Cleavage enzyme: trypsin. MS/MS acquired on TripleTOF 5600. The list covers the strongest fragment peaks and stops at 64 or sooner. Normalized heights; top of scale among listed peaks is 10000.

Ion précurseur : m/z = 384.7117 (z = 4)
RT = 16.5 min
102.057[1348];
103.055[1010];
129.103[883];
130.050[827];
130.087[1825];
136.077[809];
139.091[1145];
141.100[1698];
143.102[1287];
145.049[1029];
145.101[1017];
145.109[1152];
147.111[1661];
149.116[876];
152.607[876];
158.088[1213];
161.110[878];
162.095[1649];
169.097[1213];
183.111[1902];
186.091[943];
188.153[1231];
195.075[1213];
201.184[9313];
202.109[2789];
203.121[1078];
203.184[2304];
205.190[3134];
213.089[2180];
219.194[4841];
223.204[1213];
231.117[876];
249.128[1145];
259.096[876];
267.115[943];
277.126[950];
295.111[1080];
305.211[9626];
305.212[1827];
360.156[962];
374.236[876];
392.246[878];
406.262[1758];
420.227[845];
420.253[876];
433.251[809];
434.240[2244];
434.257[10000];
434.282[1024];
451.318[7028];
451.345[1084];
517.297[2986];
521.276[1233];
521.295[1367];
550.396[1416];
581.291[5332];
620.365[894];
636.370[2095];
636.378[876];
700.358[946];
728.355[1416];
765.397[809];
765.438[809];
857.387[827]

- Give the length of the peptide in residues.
  7 residues.

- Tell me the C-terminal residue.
  Lysine [K].

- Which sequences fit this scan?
  (+304.21)-EM(+15.99)FEEVK(+304.21), 0.99

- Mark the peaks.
  102.057 imm(E), 305.212 intact tag, 406.262 a1, 434.257 b1, 434.282 y1-NH3, 451.318 y1, 517.297 b2-CH4SO, 550.396 y2, 581.291 b2, 700.358 a3, 728.355 b3, 857.387 b4

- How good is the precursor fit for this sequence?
  m/z (calc) = 384.7113; error = +0.9 ppm.

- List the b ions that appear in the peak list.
  b1, b2, b3 and b4.